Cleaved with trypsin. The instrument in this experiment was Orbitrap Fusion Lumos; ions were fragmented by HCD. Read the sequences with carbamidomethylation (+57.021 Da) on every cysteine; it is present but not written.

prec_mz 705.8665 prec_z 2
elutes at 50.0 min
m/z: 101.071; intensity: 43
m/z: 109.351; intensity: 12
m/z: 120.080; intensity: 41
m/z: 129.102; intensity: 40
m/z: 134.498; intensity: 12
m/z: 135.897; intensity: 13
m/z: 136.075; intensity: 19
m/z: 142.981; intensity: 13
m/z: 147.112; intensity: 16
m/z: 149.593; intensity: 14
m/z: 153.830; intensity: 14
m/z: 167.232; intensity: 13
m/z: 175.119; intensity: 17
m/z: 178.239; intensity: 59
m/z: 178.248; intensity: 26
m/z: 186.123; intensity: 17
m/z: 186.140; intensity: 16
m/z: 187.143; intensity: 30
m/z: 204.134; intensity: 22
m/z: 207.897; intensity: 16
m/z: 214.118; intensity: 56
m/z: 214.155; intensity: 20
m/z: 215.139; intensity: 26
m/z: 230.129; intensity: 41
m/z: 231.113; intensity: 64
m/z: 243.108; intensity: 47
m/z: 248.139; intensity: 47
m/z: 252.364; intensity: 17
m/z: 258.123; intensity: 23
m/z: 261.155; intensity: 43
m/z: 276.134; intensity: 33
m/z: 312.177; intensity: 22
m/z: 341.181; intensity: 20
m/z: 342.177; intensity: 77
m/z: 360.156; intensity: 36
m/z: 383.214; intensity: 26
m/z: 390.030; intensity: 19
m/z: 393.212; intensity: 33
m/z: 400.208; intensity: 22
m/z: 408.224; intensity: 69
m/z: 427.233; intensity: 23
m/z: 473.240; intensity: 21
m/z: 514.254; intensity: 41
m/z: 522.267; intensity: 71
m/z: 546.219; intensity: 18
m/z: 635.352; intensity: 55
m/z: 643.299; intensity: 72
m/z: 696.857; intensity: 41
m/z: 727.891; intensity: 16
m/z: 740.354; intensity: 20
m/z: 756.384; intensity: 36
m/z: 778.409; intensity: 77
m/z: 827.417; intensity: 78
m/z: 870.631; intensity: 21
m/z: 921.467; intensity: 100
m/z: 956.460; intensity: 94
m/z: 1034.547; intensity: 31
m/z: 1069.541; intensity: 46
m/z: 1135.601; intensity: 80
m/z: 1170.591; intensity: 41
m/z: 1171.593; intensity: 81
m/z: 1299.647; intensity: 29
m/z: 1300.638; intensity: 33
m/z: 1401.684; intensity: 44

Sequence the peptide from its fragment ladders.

Precursor m/z = 705.8665, charge = 2+, neutral mass = 1409.718 Da.

y ions, from the C-terminus, starting at water plus a proton (19.018):
y1 147.112: +128.094 = K
y2 204.134: +57.022 = G
y3 261.155: +57.021 = G
y4 408.224: +147.069 = F
y5 522.267: +114.043 = N
y6 635.352: +113.085 = L/I
y7 778.409: +143.057 = E(+14.02)
y8 921.467: +143.058 = E(+14.02)
y9 1034.547: +113.080 = L/I
y10 1135.601: +101.054 = T
Intact peptide (MH+) less the final y ion: 275.12 = a gap that could be F + Q, or K + M(+15.99)

Together the steps give [gap 275.12]TLE(me)E(me)LNFGGK, with each open stretch written as its mass. Any L could be I.

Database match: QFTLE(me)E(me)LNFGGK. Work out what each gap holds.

QF weighs 275.127, for the gap of 275.12.
Peptide mass: 1409.719 Da (calculated).

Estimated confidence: 90%
Explained peaks:
- 147.112: y1
- 204.134: y2
- 261.155: y3
- 408.224: y4
- 522.267: y5
- 635.352: y6
- 778.409: y7
- 921.467: y8
- 1034.547: y9
- 1135.601: y10
- 276.134: b2
- 129.102: y1-H2O
- 186.123: y2-H2O
- 258.123: b2-H2O
- 360.156: b3-NH3
- 473.240: b4-NH3
- 101.071: a1
- 248.139: a2
- 696.857: precursor-H2O 2+
- 400.208: internal LE(me)E(me)
- 514.254: internal E(me)E(me)LN
- 120.080: Imm-F